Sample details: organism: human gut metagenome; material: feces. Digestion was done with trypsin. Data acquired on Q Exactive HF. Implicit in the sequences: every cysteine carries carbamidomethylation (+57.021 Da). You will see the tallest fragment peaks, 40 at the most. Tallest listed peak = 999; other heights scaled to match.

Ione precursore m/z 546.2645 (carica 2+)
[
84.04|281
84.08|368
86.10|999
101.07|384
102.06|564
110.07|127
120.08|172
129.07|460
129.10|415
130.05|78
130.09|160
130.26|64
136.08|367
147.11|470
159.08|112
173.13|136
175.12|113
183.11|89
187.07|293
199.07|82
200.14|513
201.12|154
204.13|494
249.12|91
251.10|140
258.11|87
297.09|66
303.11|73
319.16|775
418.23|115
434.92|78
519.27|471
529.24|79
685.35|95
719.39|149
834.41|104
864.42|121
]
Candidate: AGEDSITVDGK
Certainty: 99%
Formula: C44H74N12O20
Theoretical neutral mass: 1090.5142 Da
Matched intensity: 76%
Observed mass: 1090.514 Da
Peptide ends: one end was not made by the enzyme
Ions assigned:
147.11 → y1
204.13 → y2
319.16 → y3
418.23 → y4
519.27 → y5
719.39 → y7
834.41 → y8
129.07 → b2
258.11 → b3
129.10 → y1-H2O
130.09 → y1-NH3
101.07 → a2
159.08 → int(GE-CO)
173.13 → int(SI-CO)
183.11 → int(SI-H2O)
187.07 → int(GE)
201.12 → int(SI)
84.04 → Imm-E-H2O
84.08 → Imm-K-NH3
86.10 → Imm-L/I
102.06 → Imm-E